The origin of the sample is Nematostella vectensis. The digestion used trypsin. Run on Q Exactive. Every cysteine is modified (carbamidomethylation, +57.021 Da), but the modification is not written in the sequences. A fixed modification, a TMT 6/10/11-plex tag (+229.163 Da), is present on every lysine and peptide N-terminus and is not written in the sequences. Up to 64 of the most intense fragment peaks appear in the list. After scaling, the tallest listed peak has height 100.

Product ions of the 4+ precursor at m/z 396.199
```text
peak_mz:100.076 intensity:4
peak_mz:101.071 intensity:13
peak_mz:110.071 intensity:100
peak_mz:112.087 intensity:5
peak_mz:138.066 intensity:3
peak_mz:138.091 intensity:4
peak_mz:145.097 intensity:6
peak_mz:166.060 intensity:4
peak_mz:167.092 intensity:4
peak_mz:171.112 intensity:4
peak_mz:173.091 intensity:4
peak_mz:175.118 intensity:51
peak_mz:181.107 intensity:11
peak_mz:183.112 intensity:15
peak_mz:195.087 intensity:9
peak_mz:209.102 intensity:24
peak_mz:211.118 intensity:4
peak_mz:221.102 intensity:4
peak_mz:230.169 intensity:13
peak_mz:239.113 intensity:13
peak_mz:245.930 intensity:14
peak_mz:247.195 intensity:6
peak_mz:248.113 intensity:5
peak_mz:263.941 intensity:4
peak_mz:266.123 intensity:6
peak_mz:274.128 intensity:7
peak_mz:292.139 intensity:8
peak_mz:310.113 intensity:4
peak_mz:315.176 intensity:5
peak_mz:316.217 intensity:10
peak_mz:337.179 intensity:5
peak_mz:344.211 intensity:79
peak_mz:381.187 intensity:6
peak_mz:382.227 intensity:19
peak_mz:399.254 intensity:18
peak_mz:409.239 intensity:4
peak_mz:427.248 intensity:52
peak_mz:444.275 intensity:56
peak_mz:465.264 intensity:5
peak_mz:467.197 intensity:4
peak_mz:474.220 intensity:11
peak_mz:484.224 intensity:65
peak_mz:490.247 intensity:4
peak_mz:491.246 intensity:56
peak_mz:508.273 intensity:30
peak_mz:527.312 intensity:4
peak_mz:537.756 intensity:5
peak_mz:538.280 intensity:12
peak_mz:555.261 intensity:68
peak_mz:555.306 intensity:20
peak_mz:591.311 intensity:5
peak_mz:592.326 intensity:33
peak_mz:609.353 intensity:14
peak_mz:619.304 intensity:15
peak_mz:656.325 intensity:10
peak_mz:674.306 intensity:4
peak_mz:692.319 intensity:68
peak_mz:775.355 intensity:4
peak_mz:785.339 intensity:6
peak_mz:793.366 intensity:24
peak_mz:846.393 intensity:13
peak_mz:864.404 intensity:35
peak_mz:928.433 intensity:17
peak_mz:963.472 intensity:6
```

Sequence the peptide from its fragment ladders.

The neutral mass of the precursor (m/z 396.199, 4+) is 1580.767 Da.

Stepping through the y ions from the C-terminus, beginning from water plus a proton (19.018):
y1 175.118: +156.100 = R
y? 484.224: +309.106 = a gap, not read here
y? 555.261: +71.037 = A
y? 692.319: +137.058 = H
y? 793.366: +101.047 = T
y? 864.404: +71.038 = A
y? 963.472: +99.068 = V
Interval from the last y ion to the full peptide (MH+): 618.30 = a gap, not read here

Reading the b ions from the N-terminus, with a proton (1.007) as the start:
b1 344.211: +343.204 = N with the terminal +229.16
b2 491.246: +147.035 = M(+15.99)
b3 619.304: +128.058 = Q

Putting the steps together: NM[Oxidation]QVATHA(309.106 Da)R. This is not a full sequence.

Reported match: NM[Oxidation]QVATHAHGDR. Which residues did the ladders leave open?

HGD accounts for the 309.106 gap (calc. 309.107).
Peptide mass: 1580.768 Da (calculated).

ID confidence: 99%
Labelled peaks: 101.07 [imm Q] | 110.07 [imm H] | 112.09 [imm R-NH3] | 145.10 [int AT-CO] | 167.09 [int HG-CO] | 171.11 [int VA] | 173.09 [int AT] | 175.12 [y1+] | 181.11 [int HA-CO] | 195.09 [int HG] | 209.10 [int HA] | 211.12 [int TH-CO] | 221.10 [int TH-H2O] | 230.17 [intact tag] | 239.11 [int TH] | 266.12 [int AHG] | 310.11 [int HGD] | 316.22 [a1+] | 344.21 [b1+] | 381.19 [int ATHA] | 427.25 [b2-CH4SO+] | 467.20 [y4-NH3+] | 474.22 [b2-NH3+] | 484.22 [y4+] | 491.25 [b2+] | 537.76 [y10-NH3++] | 555.26 [y5+] | 555.31 [b3-CH4SO+] | 591.31 [a3+] | 619.30 [b3+] | 674.31 [y6-H2O+] | 692.32 [y6+] | 775.36 [y7-H2O+] | 793.37 [y7+] | 846.39 [y8-H2O+] | 864.40 [y8+] | 963.47 [y9+]